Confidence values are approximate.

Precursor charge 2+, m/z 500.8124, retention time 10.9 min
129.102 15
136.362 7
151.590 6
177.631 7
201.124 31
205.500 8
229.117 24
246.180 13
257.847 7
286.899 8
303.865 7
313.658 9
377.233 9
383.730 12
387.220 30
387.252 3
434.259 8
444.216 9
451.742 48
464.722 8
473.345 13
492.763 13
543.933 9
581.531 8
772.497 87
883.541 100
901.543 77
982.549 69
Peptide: VENGKKVKV - 0.99
Mods: none
Formula: C44H81N13O13
Monoisotopic mass: 999.6077 Da
Error: +2.6 ppm
Share of listed intensity explained: 54%
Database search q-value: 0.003
Protein's organism: Homo sapiens
Stretches of unproven order: N3-K5, K6-V7
Fragment annotation:
- a2, 201.124
- b2, 229.117
- y2, 246.180
- y4, 473.345
- y7, 772.497
- b8, 883.541
- y8, 901.543

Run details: Sample source (organism): Homo sapiens. Sample conditions: material: primary tumor tissue (large intestine); clinical group: mucinous adenocarcinoma; extract: HLA class I peptides (W6/32 immunoprecipitation). Data were acquired on peptides that had not been treated with a protease. Acquisition instrument: Orbitrap Ascend.